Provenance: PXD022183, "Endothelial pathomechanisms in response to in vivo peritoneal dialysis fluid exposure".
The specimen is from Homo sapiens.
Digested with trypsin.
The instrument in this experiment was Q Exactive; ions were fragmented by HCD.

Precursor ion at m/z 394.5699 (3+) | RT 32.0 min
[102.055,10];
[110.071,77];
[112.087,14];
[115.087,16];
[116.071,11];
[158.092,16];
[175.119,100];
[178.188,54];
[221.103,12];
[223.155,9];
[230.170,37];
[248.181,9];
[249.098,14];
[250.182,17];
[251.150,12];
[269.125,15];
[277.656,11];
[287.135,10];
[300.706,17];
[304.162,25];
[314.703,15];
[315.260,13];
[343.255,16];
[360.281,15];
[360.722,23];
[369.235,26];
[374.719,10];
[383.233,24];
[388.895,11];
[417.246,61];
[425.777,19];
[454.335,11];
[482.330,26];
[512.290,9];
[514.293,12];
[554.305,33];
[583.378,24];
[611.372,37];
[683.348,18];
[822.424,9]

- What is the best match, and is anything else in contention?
  [+229.1629]-LREHLER (confidence 99%)

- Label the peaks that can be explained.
  102.055 imm E; 110.071 imm H; 112.087 imm R-17; 158.092 y1-17; 175.119 y1; 223.155 internal HL-28; 230.170 intact tag; 250.182 b2(2+); 251.150 internal HL; 277.656 y4(2+); 287.135 y2-17; 304.162 y2; 314.703 b3(2+); 315.260 a1; 343.255 b1; 374.719 b4-17(2+); 383.233 b4(2+); 388.895 p-17(3+); 417.246 y3; 482.330 b2-17; 554.305 y4; 611.372 b3-17; 683.348 y5; 822.424 y6-17

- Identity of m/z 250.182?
  Identity of m/z 250.182: b2(2+) - the first 2 residues (LR), charge 2+.

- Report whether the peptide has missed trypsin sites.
  1 left uncut: after R2.

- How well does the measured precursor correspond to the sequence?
  Theoretical m/z 394.5699; mass error -0.1 ppm.